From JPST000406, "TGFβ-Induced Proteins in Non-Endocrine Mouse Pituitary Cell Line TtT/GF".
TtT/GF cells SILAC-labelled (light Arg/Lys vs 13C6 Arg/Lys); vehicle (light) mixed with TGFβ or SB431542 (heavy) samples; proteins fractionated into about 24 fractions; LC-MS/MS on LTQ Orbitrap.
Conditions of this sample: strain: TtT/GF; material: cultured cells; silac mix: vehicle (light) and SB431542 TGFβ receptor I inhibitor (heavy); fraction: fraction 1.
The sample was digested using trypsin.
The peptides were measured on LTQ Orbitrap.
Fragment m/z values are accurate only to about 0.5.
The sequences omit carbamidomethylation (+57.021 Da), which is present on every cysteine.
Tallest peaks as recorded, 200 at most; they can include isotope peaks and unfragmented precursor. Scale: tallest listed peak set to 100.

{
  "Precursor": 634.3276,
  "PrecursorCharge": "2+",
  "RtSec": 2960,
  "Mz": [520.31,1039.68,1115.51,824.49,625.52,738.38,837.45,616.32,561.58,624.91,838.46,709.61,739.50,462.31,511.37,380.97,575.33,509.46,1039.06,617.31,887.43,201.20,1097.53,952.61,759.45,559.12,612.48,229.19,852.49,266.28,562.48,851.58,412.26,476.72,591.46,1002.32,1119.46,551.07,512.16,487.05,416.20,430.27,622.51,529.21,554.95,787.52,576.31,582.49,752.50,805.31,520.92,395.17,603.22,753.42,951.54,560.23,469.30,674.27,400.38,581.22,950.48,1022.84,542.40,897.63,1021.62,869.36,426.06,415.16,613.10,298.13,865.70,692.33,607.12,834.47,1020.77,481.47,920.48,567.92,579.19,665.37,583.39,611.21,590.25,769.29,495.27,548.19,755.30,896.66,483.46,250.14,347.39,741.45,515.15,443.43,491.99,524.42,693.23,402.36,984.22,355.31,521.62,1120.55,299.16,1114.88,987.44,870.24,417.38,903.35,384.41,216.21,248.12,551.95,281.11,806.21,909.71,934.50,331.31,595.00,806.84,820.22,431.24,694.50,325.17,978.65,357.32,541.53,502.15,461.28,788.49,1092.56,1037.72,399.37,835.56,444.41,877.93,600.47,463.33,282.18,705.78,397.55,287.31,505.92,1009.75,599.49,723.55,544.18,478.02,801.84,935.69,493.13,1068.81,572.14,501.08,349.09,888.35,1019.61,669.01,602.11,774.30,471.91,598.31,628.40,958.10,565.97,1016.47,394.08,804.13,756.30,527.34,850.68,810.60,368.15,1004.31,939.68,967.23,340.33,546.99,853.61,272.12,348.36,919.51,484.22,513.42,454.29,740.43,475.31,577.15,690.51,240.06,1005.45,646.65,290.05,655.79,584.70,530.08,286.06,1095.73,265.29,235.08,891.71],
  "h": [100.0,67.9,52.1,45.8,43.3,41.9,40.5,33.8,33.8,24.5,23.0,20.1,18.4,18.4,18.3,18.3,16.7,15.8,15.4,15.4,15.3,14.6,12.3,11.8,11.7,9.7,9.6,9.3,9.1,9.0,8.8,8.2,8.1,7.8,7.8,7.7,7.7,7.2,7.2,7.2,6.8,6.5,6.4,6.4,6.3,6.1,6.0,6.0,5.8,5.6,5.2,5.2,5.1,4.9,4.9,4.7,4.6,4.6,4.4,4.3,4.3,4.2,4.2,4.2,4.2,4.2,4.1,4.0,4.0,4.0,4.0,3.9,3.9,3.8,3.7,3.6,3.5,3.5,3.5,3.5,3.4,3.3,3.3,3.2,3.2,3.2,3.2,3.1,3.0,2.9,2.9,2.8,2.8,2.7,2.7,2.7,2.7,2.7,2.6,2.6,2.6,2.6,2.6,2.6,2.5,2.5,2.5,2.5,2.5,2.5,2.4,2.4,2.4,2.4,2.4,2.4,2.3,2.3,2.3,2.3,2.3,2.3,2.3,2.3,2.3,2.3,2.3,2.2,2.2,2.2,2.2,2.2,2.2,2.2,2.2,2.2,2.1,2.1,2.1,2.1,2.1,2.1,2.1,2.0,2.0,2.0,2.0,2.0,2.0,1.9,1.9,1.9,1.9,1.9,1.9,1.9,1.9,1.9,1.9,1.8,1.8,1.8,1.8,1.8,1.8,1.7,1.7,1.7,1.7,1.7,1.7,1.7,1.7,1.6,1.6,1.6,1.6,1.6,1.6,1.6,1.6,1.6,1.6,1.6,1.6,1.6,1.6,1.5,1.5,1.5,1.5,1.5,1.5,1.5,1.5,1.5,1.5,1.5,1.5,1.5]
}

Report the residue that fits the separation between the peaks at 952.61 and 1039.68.
Difference 87.07, in line with serine (S) (residue mass 87.03).

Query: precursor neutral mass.
1266.641 Da, obtained as 2 × (m/z − 1.00728).

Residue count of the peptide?
The peptide has 11 residues.

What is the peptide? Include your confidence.
DISQDSLQDIK[Label:13C(6)] [99%]

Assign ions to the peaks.
ion	m/z
y2	266.28
y4	509.46
y5	622.51
y6	709.61
y7	824.49
y8	952.61
y9	1039.68
y9++	520.31
b2	229.19
b5	559.12
b7	759.45
b8	887.43
b10	1115.51
y9-H2O	1021.62
y9-H2O++	511.37
b7-H2O	741.45
b10-H2O	1097.53
a2	201.20
parent-H2O++	625.52
b5 M+1	560.23
b8 M+1	888.35

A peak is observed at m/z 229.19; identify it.
The peak at m/z 229.19 belongs to b2, i.e. the first 2 residues (DI), charge 1+.

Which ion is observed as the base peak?
Ion: y9++. m/z: 520.31. Corresponds to the last 9 residues (SQDSLQDIK), charge 2+.

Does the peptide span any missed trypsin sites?
The peptide contains none.